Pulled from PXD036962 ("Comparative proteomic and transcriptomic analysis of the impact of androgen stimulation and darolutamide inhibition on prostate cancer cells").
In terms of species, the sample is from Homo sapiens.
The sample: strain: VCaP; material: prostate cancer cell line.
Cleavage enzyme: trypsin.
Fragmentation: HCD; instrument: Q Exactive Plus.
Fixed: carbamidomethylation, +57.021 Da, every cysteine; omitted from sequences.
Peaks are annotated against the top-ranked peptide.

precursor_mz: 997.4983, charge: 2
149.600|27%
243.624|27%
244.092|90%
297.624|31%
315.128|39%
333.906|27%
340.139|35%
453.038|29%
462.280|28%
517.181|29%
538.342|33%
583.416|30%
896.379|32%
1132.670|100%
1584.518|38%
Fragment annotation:
* 538.342 = y4
* 1132.670 = y10
* 244.092 = b3 +(+27.99)-GSA
* 315.128 = b4 +A
* 517.181 = b6 +DS
Putative peptide: (+27.99)-GSAADSEESPAIEAIHLLR [about even]